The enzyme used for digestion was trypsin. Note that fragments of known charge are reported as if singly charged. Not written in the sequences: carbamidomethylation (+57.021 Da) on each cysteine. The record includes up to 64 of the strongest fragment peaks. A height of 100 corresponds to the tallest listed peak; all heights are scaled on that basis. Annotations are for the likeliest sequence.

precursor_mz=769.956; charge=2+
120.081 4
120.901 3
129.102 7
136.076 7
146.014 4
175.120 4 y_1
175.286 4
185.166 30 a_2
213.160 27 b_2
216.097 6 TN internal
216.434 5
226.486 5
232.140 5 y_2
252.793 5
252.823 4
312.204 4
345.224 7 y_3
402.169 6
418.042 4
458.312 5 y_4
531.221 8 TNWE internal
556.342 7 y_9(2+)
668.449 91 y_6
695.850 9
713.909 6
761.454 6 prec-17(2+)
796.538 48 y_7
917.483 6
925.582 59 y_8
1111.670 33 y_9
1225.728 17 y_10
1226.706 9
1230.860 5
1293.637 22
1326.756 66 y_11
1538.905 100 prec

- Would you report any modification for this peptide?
  No reportable modification.

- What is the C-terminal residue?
  Residue: arginine (R).

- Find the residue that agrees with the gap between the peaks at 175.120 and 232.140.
  Delta = 57.020; match: glycine (G) (residue mass 57.021).

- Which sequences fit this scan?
  1) LVTNWEKPIIIGR (firm, 99%)